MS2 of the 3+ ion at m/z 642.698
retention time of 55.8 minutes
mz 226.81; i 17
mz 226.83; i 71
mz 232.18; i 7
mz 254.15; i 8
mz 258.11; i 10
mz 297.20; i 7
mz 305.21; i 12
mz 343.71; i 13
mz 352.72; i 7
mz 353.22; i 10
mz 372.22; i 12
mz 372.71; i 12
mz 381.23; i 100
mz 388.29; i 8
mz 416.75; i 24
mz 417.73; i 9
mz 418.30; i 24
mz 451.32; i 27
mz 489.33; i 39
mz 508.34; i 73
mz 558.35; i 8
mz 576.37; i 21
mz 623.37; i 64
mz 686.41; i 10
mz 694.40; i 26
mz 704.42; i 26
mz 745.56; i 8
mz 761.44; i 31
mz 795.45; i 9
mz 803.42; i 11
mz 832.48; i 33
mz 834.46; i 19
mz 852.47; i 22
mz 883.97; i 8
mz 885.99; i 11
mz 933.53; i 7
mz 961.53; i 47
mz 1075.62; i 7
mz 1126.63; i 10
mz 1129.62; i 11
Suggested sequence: (+304.21)-LASQGAELGTAN(+0.98)GK(+304.21) (99%)
PTMs: a TMTpro tag on the N-terminus, deamidation on N12 and a TMTpro tag on K14
Elemental formula: C70[13C]14H142N18[15N]4O28
Share of listed intensity explained: 59%
Backbone bonds with an ion: 13 of 13
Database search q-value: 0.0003
Taxon: Bdellovibrio bacteriovorus
Residues whose order the peaks leave open: none
Fragment matches:
* 451.32 = y1
* 508.34 = y2
* 623.37 = y3
* 694.40 = y4
* 795.45 = y5
* 852.47 = y6
* 418.30 = b1
* 489.33 = b2
* 576.37 = b3
* 704.42 = b4
* 761.44 = b5
* 832.48 = b6
* 961.53 = b7
* 834.46 = y6-H2O
* 417.73 = y6-H2O++
* 558.35 = b3-H2O
* 686.41 = b4-H2O
* 933.53 = a7
* 258.11 = int(GAE)
* 305.21 = intact tag

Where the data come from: Protein cleavage by trypsin. Acquisition instrument: Orbitrap Fusion Lumos.